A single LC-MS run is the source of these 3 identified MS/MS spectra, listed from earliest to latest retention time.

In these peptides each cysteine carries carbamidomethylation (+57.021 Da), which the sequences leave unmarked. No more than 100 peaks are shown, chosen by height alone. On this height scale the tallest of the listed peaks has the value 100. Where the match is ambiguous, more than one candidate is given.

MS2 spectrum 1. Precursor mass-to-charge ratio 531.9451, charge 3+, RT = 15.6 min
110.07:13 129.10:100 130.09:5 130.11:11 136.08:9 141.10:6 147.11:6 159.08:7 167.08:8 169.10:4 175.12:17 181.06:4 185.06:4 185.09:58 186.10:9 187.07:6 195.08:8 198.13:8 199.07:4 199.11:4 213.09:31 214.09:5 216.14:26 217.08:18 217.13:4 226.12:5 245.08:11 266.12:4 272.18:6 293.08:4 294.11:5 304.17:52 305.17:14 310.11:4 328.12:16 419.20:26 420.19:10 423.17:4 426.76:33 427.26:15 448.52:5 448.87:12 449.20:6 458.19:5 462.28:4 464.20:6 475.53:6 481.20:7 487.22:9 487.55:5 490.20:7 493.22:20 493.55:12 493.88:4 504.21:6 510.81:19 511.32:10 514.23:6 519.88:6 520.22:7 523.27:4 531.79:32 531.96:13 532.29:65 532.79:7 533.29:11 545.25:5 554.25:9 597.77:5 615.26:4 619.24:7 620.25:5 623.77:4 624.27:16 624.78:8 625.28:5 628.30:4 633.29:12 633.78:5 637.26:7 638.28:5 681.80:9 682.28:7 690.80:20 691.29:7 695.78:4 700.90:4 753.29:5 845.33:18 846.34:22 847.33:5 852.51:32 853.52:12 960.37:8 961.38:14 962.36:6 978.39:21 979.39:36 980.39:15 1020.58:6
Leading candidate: DEQSNPAPQVQKPR
Certainty: 90%
Formula: C66H108N22O24
Residues the ladder does not order: D1-E2, Q3-N5, P8-K12
Fragment assignments:
426.76  y7^2
852.51  y7
510.81  y9^2
217.08  a2
175.12  y1
427.26  y7^2 13C
853.52  y7 13C
245.08  b2
272.18  y2
462.28  y8^2

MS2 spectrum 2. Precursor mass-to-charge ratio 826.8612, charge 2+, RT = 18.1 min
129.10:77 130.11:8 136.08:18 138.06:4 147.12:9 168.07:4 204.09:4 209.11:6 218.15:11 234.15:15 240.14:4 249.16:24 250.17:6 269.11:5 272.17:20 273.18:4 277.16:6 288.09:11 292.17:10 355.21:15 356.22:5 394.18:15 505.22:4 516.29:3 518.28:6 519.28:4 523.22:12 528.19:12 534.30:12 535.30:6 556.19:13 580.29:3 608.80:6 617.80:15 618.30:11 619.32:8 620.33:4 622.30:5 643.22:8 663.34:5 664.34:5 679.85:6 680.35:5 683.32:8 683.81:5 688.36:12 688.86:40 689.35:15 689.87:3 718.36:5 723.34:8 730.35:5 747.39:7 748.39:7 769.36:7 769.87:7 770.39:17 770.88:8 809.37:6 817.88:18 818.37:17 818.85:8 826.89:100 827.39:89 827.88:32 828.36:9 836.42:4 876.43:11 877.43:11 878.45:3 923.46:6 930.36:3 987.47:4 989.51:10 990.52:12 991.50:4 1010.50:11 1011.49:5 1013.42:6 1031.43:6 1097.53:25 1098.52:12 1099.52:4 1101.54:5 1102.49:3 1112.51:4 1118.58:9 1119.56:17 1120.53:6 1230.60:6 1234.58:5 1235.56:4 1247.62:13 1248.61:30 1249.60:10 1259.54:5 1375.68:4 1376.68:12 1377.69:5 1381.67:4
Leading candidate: DGDMHSSSLTVECSK
Certainty: 99%
Formula: C64H105N19O28S2
Residues the ladder does not order: G2-D3
Fragment assignments:
129.10  y1-H2O
1097.53  y10
394.18  y3
234.15  y2
617.80  y11^2
556.19  b5
523.22  y4
528.19  a5
618.30  y11^2 13C
1010.50  y9
288.09  b3
147.12  y1
643.22  b6
723.34  y6
683.32  y12^2
130.11  y1-H2O 13C
769.87  y14^2 13C
769.36  y14^2
608.80  y11-H2O^2
923.46  y8
1013.42  b10-H2O
1031.43  b10
622.30  y5
1234.58  y11
1259.54  b12
836.42  y7
505.22  y4-H2O
930.36  b9

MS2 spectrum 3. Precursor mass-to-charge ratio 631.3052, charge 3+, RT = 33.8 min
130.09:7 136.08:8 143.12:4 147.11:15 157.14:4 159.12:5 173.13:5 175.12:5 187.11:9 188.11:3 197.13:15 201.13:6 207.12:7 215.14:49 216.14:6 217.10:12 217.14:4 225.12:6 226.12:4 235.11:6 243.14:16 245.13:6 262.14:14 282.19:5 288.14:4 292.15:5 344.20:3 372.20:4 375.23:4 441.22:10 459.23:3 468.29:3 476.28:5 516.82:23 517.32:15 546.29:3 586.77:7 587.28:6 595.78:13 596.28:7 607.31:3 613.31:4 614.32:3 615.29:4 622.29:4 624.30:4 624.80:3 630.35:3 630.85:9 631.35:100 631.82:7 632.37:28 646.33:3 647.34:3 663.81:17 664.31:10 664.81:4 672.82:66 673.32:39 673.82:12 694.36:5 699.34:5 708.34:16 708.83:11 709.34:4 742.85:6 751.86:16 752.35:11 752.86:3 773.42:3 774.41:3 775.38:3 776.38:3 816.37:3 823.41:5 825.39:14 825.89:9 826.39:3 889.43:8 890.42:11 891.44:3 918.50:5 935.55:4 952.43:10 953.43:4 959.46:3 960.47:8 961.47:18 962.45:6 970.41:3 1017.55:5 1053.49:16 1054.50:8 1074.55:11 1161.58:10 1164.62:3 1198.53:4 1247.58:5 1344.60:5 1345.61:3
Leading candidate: ELFSAPGHTEESMTIDK
Certainty: 99%
Formula: C81H126N20O30S
Residues the ladder does not order: E1-L2
Fragment assignments:
672.82  y12^2
215.14  a2
673.32  y12^2 13C
663.81  y12-H2O^2
1053.49  y9
243.14  b2
751.86  y14^2
708.34  y13^2
147.11  y1
262.14  y2
825.39  y15^2
595.78  y10^2
217.10  int(FS-H2O)
673.82  y12^2 13C2
708.83  b13^2
664.31  y12-H2O^2 13C
952.43  y8
825.89  y15^2 13C
207.12  int(FS-CO)
130.09  y1-NH3
596.28  y10^2 13C
586.77  y10-H2O^2
225.12  b2-H2O
235.11  int(FS)
587.28  y10-H2O^2 13C
742.85  y14-H2O^2
216.14  a2 13C
1247.58  y11
1344.60  y12
823.41  y7
292.15  int(PGH)
694.36  y6
699.34  y13-H2O^2
476.28  y4
953.43  y8 13C
624.30  y11^2
375.23  y3
372.20  b3-H2O
664.81  y12-H2O^2 13C2
615.29  y11-H2O^2
607.31  y5
459.23  b4-H2O
826.39  y15^2 13C2
1345.61  y12 13C
624.80  y11^2 13C
816.37  y15-H2O^2

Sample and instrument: The sample was obtained from Homo sapiens. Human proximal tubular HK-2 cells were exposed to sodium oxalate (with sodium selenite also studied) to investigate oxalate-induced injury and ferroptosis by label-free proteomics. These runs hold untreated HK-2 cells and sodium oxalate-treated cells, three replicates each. Experimental condition: strain: HK-2; material: cells; treatment: sodium oxalate. Protein digestion was performed with trypsin. Fragment spectra were generated by HCD and measured on Q Exactive.